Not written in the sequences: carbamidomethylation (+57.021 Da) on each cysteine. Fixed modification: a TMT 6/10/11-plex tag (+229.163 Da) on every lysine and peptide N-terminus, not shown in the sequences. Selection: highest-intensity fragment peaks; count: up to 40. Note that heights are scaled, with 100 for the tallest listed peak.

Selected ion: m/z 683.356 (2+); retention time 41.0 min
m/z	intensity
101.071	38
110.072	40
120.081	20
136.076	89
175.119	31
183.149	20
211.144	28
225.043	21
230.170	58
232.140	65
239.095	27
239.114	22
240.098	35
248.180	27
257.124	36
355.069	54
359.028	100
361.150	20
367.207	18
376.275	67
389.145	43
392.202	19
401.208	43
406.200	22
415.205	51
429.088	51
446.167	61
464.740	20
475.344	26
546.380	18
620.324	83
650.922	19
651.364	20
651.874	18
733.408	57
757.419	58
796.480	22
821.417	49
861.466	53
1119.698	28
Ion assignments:
101.071 Q immonium
120.081 F immonium
230.170 tag ion
620.324 b3
733.408 b4
861.466 b5
Sequences that fit:
1. EFNIQQQVM	0.35
Measured neutral mass: 1364.697 Da

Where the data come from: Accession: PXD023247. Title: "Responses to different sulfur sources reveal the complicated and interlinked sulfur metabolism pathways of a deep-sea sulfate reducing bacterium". The sample material stems from Oceanidesulfovibrio marinus. Experimental condition: run type: fraction series; strain: CS1; material: cells. Protein cleavage by trypsin. Instrument used: Q Exactive Plus. Fragmentation used: HCD.